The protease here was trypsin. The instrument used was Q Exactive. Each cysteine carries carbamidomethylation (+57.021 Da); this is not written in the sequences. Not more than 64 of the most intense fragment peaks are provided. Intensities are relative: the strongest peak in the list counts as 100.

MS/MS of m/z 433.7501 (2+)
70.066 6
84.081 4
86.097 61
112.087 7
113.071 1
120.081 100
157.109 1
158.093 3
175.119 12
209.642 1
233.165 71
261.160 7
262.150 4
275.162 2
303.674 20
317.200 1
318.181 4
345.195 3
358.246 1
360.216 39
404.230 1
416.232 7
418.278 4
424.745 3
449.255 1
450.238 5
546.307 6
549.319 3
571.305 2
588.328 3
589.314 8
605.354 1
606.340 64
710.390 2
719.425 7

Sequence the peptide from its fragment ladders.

The uncharged mass of the precursor at m/z 433.7501 (2+) is 865.486 Da.

y series, reading in from the C-terminus, initial value water plus a proton (19.018):
y1 175.119: +156.101 = R
y2 262.150: +87.031 = S
y3 418.278: +156.128 = K(+28.03)
y4 549.319: +131.041 = M
y5 606.340: +57.021 = G
y6 719.425: +113.085 = L/I
Delta (MH+ - last y): 147.07 = F

b series, read from the N-terminus, starting from a proton (1.007):
b2 261.160: +260.153 = a gap that fits F + L/I (order open)
b3 318.181: +57.021 = G
b? 605.354: +287.173 = residues not identified by this step
Subtracting water and the last b ion from MH+: 243.13 = a gap that fits D + K, or R + S (order open)

It matches FIGMK[+28.0313]SR, which is 865.484 Da by calculation. Caveat: nothing in these steps tells L from I.

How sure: fairly high, 90%
Identified fragments:
86.10,imm L/I
112.09,imm R-NH3
120.08,imm F
157.11,y1-H2O
158.09,y1-NH3
175.12,y1
233.17,a2
261.16,b2
262.15,y2
275.16,y4++
303.67,y5++
318.18,b3
345.20,int GMK[+28.0313]
360.22,y6++
418.28,y3
424.75,p-H2O++
549.32,y4
588.33,b5-NH3
589.31,y5-NH3
605.35,b5
606.34,y5
719.43,y6